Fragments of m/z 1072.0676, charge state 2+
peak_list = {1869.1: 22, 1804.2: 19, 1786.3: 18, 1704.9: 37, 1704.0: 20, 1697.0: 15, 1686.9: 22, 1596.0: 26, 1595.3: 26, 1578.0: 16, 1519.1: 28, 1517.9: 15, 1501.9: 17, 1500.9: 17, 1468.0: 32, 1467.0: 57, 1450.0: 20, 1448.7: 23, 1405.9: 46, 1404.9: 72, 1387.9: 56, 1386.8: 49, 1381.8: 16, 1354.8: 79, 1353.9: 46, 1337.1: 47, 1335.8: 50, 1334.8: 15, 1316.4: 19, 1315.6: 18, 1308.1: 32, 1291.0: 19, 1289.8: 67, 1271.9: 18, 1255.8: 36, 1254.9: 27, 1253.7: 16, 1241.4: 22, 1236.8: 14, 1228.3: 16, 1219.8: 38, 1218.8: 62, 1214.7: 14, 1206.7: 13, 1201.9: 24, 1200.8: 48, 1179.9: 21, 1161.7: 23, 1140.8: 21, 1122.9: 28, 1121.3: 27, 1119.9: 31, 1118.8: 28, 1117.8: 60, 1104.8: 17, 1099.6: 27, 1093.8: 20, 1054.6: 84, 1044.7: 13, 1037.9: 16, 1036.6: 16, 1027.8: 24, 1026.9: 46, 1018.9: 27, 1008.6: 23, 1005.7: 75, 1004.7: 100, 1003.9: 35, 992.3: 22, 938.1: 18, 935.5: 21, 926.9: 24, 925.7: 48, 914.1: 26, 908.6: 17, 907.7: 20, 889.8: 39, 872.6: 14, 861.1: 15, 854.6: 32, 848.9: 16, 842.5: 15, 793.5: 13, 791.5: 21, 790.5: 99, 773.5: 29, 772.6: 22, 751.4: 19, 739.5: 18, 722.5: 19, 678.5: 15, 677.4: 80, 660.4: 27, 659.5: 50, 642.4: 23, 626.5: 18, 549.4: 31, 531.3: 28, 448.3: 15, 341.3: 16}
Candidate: NLIVDALDATLDVLQTGDTR - confident
Mods: none | Elemental formula: C91H155N25O34 | Calculated monoisotopic mass: 2142.1168 Da | Precursor error: +1.8 ppm | Cleavages seen: 13 of 19 | Protein: D-lactate dehydrogenase (NWMN_2459, A0A0H3KAJ0) | Location: 309-328 | Taxon: Staphylococcus aureus | Neutral mass: 2142.121 Da | Order not fixed by the main ion series: N1-I3, D5-A6, G17-R20
Interpreted peaks:
341.3: b(3)
448.3: y(4)
549.4: y(5)
626.5: b(6)
677.4: y(6)
678.5: y(6) isotope
722.5: b(7)-NH3
739.5: b(7)
772.6: y(7)-H2O
773.5: y(7)-NH3
790.5: y(7)
791.5: y(7) isotope
854.6: b(8)
872.6: y(8)-NH3
889.8: y(8)
907.7: b(9)-H2O
925.7: b(9)
926.9: b(9) isotope
1004.7: y(9)
1005.7: y(9) isotope
1008.6: b(10)-H2O
1026.9: b(10)
1027.8: b(10) isotope
1117.8: y(10)
1118.8: y(10) isotope
1122.9: b(11)-NH3
1218.8: y(11)
1219.8: y(11) isotope
1236.8: b(12)-H2O
1254.9: b(12)
1271.9: y(12)-H2O
1289.8: y(12)
1335.8: b(13)-H2O
1353.9: b(13)
1404.9: y(13)
1405.9: y(13) isotope
1450.0: b(14)-NH3
1467.0: b(14)
1468.0: b(14) isotope
1500.9: y(14)-NH3
1501.9: y(14)-NH3 isotope
1517.9: y(14)
1578.0: b(15)-NH3
1686.9: y(16)-NH3
1704.0: y(16)

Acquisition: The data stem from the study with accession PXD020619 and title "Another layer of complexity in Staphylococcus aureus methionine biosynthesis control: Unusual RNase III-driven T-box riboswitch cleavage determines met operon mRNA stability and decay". Sample: Staphylococcus aureus subsp. aureus str. Newman. Enzyme: trypsin. Peptides were fragmented with CID. Low-resolution MS/MS; allow 0.5 m/z on fragment masses.